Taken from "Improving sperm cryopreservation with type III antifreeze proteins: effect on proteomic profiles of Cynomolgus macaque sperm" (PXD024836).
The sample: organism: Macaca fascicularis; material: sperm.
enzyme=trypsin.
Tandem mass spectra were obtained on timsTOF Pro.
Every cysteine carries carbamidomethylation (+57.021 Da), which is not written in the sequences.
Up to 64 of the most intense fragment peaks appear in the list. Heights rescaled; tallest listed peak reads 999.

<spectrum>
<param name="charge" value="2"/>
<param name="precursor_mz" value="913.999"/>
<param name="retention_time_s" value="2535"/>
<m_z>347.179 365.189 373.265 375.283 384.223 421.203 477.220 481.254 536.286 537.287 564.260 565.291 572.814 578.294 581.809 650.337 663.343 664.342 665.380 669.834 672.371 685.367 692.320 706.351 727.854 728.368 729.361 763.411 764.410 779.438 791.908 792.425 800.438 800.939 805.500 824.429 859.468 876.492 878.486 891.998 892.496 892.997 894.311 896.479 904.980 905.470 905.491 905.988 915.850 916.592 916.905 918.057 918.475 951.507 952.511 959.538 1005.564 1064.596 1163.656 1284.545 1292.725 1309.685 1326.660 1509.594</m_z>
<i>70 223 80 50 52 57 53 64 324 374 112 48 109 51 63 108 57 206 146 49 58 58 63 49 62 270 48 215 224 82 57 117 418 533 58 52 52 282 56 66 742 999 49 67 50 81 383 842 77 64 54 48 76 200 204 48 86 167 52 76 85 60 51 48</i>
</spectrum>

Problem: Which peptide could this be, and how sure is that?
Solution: NIHK(carb)QVIQSAYEIIK
Confidence in the match: 90%

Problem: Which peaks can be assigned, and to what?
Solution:
347.179: b3-H2O
365.189: b3
536.286: b4
537.287: b9-H2O²⁺
572.814: b10-H2O²⁺
581.809: b10²⁺
663.343: b11²⁺
664.342: b5
665.380: y5
727.854: b12²⁺
763.411: b6
800.438: y13²⁺
800.939: y13²⁺ isotope
859.468: b7-NH3
876.492: b7
904.980: prec-H2O²⁺
905.491: prec-NH3²⁺
951.507: y8
952.511: y8 isotope
1064.596: y9
1163.656: y10

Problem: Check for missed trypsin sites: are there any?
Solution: No site was missed.

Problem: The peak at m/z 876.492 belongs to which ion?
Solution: m/z 876.492 is assigned as b7, that is, the first 7 residues (NIHKQVI), charge 1+.

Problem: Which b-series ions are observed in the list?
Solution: b3, b4, b5, b6, b7, b10, b11 and b12.